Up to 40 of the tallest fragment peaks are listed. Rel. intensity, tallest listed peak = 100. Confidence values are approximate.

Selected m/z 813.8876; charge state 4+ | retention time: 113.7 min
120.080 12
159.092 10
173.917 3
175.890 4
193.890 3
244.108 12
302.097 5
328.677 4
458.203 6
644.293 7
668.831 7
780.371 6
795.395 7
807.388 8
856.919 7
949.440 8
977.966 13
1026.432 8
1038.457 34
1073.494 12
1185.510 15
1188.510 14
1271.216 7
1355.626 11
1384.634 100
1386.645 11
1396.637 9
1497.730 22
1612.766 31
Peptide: TIH(cam)GGTGAGNDFLGWVDLPVDYDKEEFSR
Estimated probability: 0.20
Next best: (cam)-TIHGGTGAGNDFLGWVDLPVDYDKEEFSR 0.10
Ions assigned (best match):
120.080 12 imm(F)
159.092 10 imm(W)
173.917 3 ?
175.890 4 ?
193.890 3 ?
244.108 12 internal GW
302.097 5 ?
328.677 4 ?
458.203 6 internal GWVD
644.293 7 y10++
668.831 7 ?
780.371 6 ?
795.395 7 y6
807.388 8 ?
856.919 7 ?
949.440 8 y15++
977.966 13 y16++
1026.432 8 ?
1038.457 34 b11
1073.494 12 y8
1185.510 15 b12
1188.510 14 y9
1271.216 7 ?
1355.626 11 b14
1384.634 100 y11
1386.645 11 ?
1396.637 9 ?
1497.730 22 y12
1612.766 31 y13

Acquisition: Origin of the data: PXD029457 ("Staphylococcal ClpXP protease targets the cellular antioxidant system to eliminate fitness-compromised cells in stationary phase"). Material from Staphylococcus aureus was analysed. Cleavage enzyme: trypsin. The measurements were made on Orbitrap Fusion Lumos.